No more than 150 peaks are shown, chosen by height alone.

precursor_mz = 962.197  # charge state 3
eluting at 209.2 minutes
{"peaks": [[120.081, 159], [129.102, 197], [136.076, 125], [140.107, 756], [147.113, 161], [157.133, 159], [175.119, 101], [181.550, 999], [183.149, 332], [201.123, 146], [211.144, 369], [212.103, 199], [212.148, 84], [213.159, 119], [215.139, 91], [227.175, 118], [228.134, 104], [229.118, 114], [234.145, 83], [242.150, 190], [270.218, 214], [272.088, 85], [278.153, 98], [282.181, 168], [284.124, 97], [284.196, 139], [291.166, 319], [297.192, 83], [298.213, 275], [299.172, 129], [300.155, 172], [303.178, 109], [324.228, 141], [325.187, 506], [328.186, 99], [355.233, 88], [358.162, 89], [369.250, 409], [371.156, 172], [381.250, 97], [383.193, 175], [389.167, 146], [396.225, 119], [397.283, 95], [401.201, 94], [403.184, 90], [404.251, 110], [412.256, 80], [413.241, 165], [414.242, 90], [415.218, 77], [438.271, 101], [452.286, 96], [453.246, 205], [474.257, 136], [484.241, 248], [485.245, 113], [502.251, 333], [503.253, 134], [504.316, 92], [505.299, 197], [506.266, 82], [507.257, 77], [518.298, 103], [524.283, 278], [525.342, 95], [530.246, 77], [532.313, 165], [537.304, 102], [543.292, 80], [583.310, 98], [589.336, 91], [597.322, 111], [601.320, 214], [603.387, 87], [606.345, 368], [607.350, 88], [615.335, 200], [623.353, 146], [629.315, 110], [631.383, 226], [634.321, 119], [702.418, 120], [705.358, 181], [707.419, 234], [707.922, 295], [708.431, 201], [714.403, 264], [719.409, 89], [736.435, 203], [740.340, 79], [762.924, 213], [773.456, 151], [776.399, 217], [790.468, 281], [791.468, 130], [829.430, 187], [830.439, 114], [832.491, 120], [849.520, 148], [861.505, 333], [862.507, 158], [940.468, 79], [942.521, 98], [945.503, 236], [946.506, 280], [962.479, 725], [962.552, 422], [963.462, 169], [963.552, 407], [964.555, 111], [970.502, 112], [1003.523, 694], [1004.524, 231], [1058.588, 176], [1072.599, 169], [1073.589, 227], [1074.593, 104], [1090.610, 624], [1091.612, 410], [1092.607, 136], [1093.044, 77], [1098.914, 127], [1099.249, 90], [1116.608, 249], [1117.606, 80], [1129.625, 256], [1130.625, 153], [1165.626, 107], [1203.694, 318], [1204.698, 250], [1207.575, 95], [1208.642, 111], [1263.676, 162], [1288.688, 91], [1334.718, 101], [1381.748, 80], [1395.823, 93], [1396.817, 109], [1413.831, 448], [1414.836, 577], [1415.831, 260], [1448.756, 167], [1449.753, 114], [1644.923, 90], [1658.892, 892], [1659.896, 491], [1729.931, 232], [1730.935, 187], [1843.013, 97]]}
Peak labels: y1-18 (129.102), y1 (147.113), b2 (201.123), y2 (234.145), y3 (291.166), internal PLI (324.228), internal LVD (328.186), internal LIQ (355.233), internal K[+56.0262]DT-18 (383.193), internal SDSV (389.167), internal K[+56.0262]DT (401.201), b4 (403.184), y4 (404.251), internal DIK[+56.0262] (413.241), internal DIK[+56.0262] iso1 (414.242), internal DSVL (415.218), internal PLIQ (452.286), a5 (474.257), b5-18 (484.241), b5-18 iso1 (485.245), b5 (502.251), b5 iso1 (503.253), y5 (505.299), internal K[+56.0262]DTE (530.246), b6-18 (597.322), y6 (606.345), y6 iso1 (607.350), b6 (615.335), y13(2+) (707.419), y13(2+) iso1 (707.922), b7 (714.403), b14-17(2+) (776.399), y7 (790.468), y7 iso1 (791.468), b8 (829.430), b8 iso1 (830.439), y8 (861.505), y8 iso1 (862.507), b9 (942.521), y10-18 (1072.599), y10-17 (1073.589), y10-17 iso1 (1074.593), y10 (1090.610), y10 iso1 (1091.612), y10 iso2 (1092.607), y11 (1203.694), y11 iso1 (1204.698), y13-18 (1395.823), y13-17 (1396.817), y13 (1413.831), y13 iso1 (1414.836), y13 iso2 (1415.831)
Best match: ISDSVLVDIK[+56.0262]DTEPLIQTAK[+56.0262]TTLGSK - 90%
Modified residues: propionylation on K10 and propionylation on K20
Share of listed intensity explained: 35%
Neutral mass: 2883.569 Da
Stretches of unproven order: I1-S2, D3-S4, K10-E13, P14-L15, Q17-T18

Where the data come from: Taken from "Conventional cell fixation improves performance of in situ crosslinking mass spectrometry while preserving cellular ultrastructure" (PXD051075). The study's record names Escherichia coli and Homo sapiens. Experimental condition: strain: A549; material: cells; treatment: no fixation; dose: 1 mM labeling reagent; time: 30 min labeling; medium: Ham's F-12K with 10% FBS. Proteins were cut into peptides with trypsin. Which instrument and fragmentation? Orbitrap Eclipse and HCD.